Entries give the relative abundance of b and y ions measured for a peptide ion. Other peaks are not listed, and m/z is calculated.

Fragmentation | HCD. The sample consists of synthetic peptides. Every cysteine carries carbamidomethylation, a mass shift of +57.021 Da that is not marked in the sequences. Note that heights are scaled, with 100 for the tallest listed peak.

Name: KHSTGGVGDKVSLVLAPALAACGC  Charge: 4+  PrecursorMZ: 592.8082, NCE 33
179.05 : 100 (y(1)), 236.07 : 68 (y(2)), 266.16 : 8 (b(2)), 334.18 : 1 (b(7)²⁺), 396.10 : 33 (y(3))
422.90 : 3 (b(13)³⁺), 454.24 : 3 (b(4)), 455.92 : 2 (b(14)³⁺), 467.14 : 10 (y(4)), 484.25 : 4 (b(10)²⁺)
493.62 : 4 (b(15)³⁺), 511.26 : 3 (b(5)), 517.29 : 9 (b(16)³⁺), 533.79 : 9 (b(11)²⁺), 538.17 : 9 (y(5))
549.65 : 5 (b(17)³⁺), 568.28 : 4 (b(6)), 573.32 : 2 (b(18)³⁺), 577.30 : 2 (b(12)²⁺), 633.84 : 30 (b(13)²⁺)
651.26 : 5 (y(6)), 667.35 : 10 (b(7)), 683.38 : 54 (b(14)²⁺), 722.30 : 2 (y(7)), 724.37 : 2 (b(8))
739.92 : 26 (b(15)²⁺), 775.44 : 55 (b(16)²⁺), 819.35 : 20 (y(8)), 823.96 : 5 (b(17)²⁺), 839.40 : 8 (b(9))
859.48 : 32 (b(18)²⁺), 916.03 : 6 (b(19)²⁺), 967.50 : 4 (b(10)), 1066.56 : 4 (b(11))

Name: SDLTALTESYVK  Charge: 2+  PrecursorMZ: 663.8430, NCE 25
147.11 : 9 (y(1)), 203.07 : 18 (b(2)), 246.18 : 6 (y(2)), 316.15 : 29 (b(3)), 409.24 : 7 (y(3))
417.20 : 28 (b(4)), 488.24 : 20 (b(5)), 496.28 : 12 (y(4)), 506.27 : 3 (y(9)²⁺), 562.81 : 9 (y(10)²⁺)
601.32 : 11 (b(6)), 625.32 : 22 (y(5)), 702.37 : 4 (b(7)), 726.37 : 80 (y(6)), 839.45 : 86 (y(7))
910.49 : 100 (y(8)), 1011.54 : 91 (y(9)), 1124.62 : 15 (y(10))

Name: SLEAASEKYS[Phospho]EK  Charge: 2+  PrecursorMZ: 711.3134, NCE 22
147.11 : 23 (y(1)), 201.12 : 42 (b(2)), 276.16 : 11 (y(2)), 330.17 : 46 (b(3)), 401.20 : 30 (b(4))
443.15 : 23 (y(3)), 472.24 : 32 (b(5)), 546.73 : 37 (y(9)²⁺), 611.26 : 100 (y(10)²⁺), 734.31 : 23 (y(5))
950.39 : 84 (y(7)), 979.47 : 34 (b(9)), 1021.42 : 48 (y(8)), 1092.46 : 42 (y(9)), 1275.51 : 15 (b(11))

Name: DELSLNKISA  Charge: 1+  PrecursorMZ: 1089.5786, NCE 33
177.09 : 2 (y(2)), 245.08 : 100 (b(2)), 290.17 : 3 (y(3)), 358.16 : 73 (b(3)), 418.27 : 42 (y(4))
445.19 : 86 (b(4)), 532.31 : 23 (y(5)), 558.28 : 14 (b(5)), 645.39 : 6 (y(6)), 672.32 : 16 (b(6))
732.43 : 6 (y(7)), 800.41 : 14 (b(7)), 845.51 : 3 (y(8)), 913.50 : 86 (b(8)), 974.55 : 5 (y(9))
1000.53 : 14 (b(9))

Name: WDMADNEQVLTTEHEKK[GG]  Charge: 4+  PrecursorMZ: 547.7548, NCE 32
261.16 : 26 (y(1)), 302.11 : 35 (b(2)), 328.18 : 9 (y(4)²⁺), 389.25 : 15 (y(2)), 392.70 : 6 (y(5)²⁺)
433.15 : 19 (b(3)), 443.22 : 31 (y(6)²⁺), 493.75 : 73 (y(7)²⁺), 504.19 : 15 (b(4)), 518.29 : 15 (y(3))
550.29 : 100 (y(8)²⁺), 599.82 : 56 (y(9)²⁺), 619.22 : 16 (b(5)), 655.35 : 68 (y(4)), 663.85 : 11 (y(10)²⁺)
733.26 : 14 (b(6)), 784.39 : 21 (y(5)), 785.40 : 10 (y(12)²⁺), 862.30 : 11 (b(7)), 885.44 : 28 (y(6))
986.49 : 37 (y(7)), 1099.57 : 17 (y(8))

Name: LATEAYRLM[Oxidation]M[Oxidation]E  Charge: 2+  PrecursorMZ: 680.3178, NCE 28
148.06 : 5 (y(1)), 185.13 : 90 (b(2)), 286.18 : 33 (b(3)), 295.10 : 76 (y(2)), 415.22 : 18 (b(4))
442.13 : 37 (y(3)), 473.21 : 7 (y(7)²⁺), 486.26 : 8 (b(5)), 533.27 : 6 (b(9)²⁺), 537.73 : 5 (y(8)²⁺)
555.22 : 13 (y(4)), 588.26 : 45 (y(9)²⁺), 649.32 : 16 (b(6)), 711.32 : 42 (y(5)), 805.42 : 26 (b(7))
874.38 : 77 (y(6)), 918.50 : 24 (b(8)), 945.42 : 100 (y(7)), 1065.54 : 37 (b(9)), 1074.46 : 50 (y(8))
1175.51 : 66 (y(9)), 1246.54 : 16 (y(10))